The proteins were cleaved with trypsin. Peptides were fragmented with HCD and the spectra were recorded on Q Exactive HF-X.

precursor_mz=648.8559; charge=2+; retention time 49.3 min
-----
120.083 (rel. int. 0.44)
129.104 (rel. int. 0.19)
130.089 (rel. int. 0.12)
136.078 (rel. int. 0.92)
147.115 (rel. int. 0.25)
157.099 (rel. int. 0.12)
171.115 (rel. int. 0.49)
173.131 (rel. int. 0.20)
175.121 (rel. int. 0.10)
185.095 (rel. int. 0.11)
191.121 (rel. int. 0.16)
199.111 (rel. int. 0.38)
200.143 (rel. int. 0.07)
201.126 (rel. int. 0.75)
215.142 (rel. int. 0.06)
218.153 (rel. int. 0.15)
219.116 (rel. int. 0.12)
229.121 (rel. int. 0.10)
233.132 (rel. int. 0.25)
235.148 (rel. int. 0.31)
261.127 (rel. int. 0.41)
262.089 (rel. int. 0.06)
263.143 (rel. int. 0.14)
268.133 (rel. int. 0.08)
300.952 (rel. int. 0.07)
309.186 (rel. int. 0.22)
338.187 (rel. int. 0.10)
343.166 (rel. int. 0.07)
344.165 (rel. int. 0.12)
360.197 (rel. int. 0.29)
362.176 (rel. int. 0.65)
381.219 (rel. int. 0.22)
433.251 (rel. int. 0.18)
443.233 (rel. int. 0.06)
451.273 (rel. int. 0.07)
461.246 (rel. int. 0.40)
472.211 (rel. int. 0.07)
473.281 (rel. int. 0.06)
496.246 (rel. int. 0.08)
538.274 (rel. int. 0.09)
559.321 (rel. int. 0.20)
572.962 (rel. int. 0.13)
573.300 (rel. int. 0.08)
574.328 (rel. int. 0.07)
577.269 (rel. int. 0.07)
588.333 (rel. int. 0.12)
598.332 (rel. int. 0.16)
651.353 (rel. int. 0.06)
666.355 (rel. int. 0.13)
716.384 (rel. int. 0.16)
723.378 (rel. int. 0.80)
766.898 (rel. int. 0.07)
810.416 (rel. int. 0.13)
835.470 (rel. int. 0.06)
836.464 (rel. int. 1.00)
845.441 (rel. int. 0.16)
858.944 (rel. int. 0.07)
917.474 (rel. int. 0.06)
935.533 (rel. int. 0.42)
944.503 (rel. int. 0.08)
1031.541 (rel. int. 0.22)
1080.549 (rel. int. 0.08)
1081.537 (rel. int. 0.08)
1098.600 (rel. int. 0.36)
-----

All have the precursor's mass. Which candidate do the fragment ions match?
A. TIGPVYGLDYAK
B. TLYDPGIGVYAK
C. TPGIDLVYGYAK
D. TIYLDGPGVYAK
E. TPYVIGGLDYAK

Candidate E: TPYVIGGLDYAK.

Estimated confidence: 99%
Interpreted peaks: {"y1-H2O": 129.104, "y1-NH3": 130.089, "imm Y": 136.078, "y1": 147.115, "a2": 171.115, "b2": 199.111, "y2-H2O": 200.143, "y2-NH3": 201.126, "y2": 218.153, "LD internal": 229.121, "PY-CO internal": 233.132, "YV-CO internal": 235.148, "PY internal": 261.127, "YV internal": 263.143, "GGLD internal": 343.166, "b3-H2O": 344.165, "PYV internal": 360.197, "b3": 362.176, "y3": 381.219, "a4": 433.251, "b4-H2O": 443.233, "b4": 461.246, "PYVI internal": 473.281, "y4": 496.246, "b5": 574.328, "y11²⁺": 598.332, "y6": 666.355, "y7": 723.378, "y8": 836.464, "y9": 935.533, "y10": 1098.600}